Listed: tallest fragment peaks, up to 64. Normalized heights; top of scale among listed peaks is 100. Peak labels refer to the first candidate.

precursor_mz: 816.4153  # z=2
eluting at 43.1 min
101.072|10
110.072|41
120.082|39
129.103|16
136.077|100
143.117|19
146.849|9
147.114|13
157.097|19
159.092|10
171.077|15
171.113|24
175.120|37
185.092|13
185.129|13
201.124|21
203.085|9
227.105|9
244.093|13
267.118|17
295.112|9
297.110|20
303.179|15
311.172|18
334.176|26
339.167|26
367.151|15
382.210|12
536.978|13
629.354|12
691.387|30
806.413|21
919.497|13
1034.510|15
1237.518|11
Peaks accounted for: 175.12 (y1+) | 303.18 (y2+) | 691.39 (y5+) | 806.41 (y6+) | 919.50 (y7+) | 1034.51 (y8+) | 339.17 (b3+) | 311.17 (a3+) | 101.07 (imm Q) | 120.08 (imm F)
Top candidate: (pyro)-QNLSTADIDQFLQR - firm
Modified residues: cyclisation to pyroglutamate on the N-terminus | Chemical formula: C70H110N20O25 | Theoretical neutral mass: 1630.7951 Da | Protein match: Tegument antigen (CSKR_100328, A0A8T1MJ17) | Organism: Clonorchis sinensis

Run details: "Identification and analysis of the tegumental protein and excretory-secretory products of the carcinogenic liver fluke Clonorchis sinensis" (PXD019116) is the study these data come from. The study covers Rattus norvegicus and Clonorchis sinensis. The sample: time: adult stage. Proteins were subjected to digestion with trypsin. Measurements were performed with LTQ Orbitrap Elite as the instrument.